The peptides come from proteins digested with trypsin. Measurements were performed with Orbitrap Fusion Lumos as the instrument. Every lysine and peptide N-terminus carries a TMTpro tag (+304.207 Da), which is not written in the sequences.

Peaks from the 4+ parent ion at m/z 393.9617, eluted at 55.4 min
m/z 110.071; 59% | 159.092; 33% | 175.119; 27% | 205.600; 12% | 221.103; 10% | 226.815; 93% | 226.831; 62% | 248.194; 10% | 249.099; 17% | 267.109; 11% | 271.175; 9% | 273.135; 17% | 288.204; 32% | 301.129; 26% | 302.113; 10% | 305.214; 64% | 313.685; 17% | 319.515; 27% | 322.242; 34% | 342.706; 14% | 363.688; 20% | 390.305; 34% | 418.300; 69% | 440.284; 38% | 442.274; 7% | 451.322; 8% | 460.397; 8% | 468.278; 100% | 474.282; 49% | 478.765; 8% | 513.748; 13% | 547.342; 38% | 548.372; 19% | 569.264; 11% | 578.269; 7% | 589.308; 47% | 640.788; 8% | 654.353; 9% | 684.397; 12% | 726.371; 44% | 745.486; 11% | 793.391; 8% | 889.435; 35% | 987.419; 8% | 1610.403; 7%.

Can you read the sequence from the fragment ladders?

The precursor ion at m/z 393.9617 carries charge 4+, so its neutral mass is 1571.818 Da.

y series read C-terminus first; origin at water plus a proton (19.018):
y1 175.119: +156.101 = R
y2 288.204: +113.085 = L/I
y3 474.282: +186.078 = W
y4 589.308: +115.026 = D
y5 726.371: +137.063 = H
y6 889.435: +163.064 = Y
From: last y ion; to: whole peptide (MH+); difference: 683.39 = an unread stretch

b fragments, read from the N-terminus, starting with one proton (1.007):
b1 418.300: +417.293 = L/I with the terminal +304.21
b2 547.342: +129.042 = E
b3 684.397: +137.055 = H

The peptide assignment is IEHYHDWLR, for which the calculated mass is 1571.817 Da. The steps do not tell L from I, so the letters chosen there are not shown by the ladders.

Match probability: 99%
Annotated peaks: y(1) at 175.12, y(2) at 288.20, y(3) at 474.28, y(4) at 589.31, y(5) at 726.37, y(5)^2 at 363.69, y(6) at 889.44, y(7)^2 at 513.75, y(8)^2 at 578.27, b(1) at 418.30, b(2) at 547.34, b(3) at 684.40, b(3)^2 at 342.71, y(2)-NH3 at 271.18, y(8)-H2O^2 at 569.26, a(1) at 390.31, internal EH-H2O at 249.10, internal EH at 267.11, internal HY-CO at 273.14, internal HY at 301.13, internal DW at 302.11, immonium H at 110.07, immonium W at 159.09, intact tag at 305.21